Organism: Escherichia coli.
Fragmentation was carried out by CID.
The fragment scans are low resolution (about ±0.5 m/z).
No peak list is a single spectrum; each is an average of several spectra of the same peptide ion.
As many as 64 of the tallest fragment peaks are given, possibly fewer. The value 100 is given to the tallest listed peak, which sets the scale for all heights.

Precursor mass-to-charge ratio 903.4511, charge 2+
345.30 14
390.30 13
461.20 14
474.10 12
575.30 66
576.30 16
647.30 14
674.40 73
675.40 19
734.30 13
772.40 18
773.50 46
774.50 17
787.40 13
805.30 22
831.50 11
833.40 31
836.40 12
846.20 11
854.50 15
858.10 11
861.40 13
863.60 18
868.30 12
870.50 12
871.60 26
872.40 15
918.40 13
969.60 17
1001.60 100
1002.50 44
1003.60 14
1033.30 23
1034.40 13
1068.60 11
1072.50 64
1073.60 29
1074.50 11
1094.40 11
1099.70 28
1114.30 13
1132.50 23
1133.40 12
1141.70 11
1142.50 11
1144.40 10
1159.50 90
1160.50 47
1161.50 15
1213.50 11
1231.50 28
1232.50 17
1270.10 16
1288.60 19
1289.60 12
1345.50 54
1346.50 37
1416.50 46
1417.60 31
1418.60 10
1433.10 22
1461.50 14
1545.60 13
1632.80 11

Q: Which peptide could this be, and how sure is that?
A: M(ox)LEAGESALDVVTEAVR - 99%

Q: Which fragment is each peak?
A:
345.30 → y3
390.30 → b3
461.20 → b4
474.10 → y4
575.30 → y5
576.30 → y5 isotope
647.30 → b6
674.40 → y6
675.40 → y6 isotope
734.30 → b7
773.50 → y7 or y15(2+)
787.40 → b8-18
805.30 → b8
918.40 → b9
1001.60 → y9
1002.50 → y9 isotope
1033.30 → b10
1034.40 → b10 isotope
1072.50 → y10
1073.60 → y10 isotope
1114.30 → b11-18
1132.50 → b11
1133.40 → b11 isotope
1142.50 → y11-17
1159.50 → y11
1160.50 → y11 isotope
1213.50 → b12-18
1231.50 → b12
1232.50 → b12 isotope
1288.60 → y12
1289.60 → y12 isotope
1345.50 → y13
1346.50 → y13 isotope
1416.50 → y14
1417.60 → y14 isotope
1461.50 → b14
1545.60 → y15

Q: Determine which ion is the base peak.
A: m/z 1001.60 is labelled y9, which refers to the last 9 residues (LDVVTEAVR), charge 1+.

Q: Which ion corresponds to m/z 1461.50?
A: m/z 1461.50 is b14: the first 14 residues (MLEAGESALDVVTE), charge 1+.

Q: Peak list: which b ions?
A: b3, b4, b6, b7, b8, b9, b10, b11, b12 and b14.

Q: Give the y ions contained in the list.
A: y3, y4, y5, y6, y9, y10, y11, y12, y13, y14 and y15.